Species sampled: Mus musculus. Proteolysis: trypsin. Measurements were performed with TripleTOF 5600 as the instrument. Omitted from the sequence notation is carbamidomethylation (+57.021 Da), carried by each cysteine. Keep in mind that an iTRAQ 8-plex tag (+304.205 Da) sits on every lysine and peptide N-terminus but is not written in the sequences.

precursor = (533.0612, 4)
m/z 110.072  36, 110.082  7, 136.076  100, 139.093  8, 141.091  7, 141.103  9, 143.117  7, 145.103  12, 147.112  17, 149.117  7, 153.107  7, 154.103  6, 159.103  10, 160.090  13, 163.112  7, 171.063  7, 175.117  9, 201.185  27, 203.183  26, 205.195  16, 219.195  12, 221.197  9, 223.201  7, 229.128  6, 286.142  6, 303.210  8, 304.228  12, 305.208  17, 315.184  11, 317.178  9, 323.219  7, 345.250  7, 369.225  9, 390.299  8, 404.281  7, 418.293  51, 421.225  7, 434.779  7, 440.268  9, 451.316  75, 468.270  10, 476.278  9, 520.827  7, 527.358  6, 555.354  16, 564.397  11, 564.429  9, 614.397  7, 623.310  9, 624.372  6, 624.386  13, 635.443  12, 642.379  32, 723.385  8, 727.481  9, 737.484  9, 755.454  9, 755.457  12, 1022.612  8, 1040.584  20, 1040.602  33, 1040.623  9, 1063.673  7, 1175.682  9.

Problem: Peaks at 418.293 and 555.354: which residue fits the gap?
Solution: Observed 137.061, residue mass 137.059, matched to histidine (H).

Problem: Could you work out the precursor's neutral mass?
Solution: M = (m/z − 1.00728) × 4 = 2128.216 Da.

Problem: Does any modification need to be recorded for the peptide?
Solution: Negative.

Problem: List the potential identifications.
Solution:
1. LHSLLGDYYQAIK (confidence 99%)

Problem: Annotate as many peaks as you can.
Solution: 451.316: y1 +K; 564.397: y2 +I; 635.443: y3 +A; 418.293: b1 +L; 555.354: b2 +H; 642.379: b3 +S; 755.457: b4 +L; 434.779: b5^2+ +L; 1040.602: b7 +GD; 624.372: b3-18; 1022.612: b7-18; 390.299: a1; 527.358: a2; 614.397: a3; 110.072: H immonium; 136.076: Y immonium

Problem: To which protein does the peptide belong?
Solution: Eukaryotic translation initiation factor 3 subunit L (Eif3l, Q8QZY1), residues 280 to 292.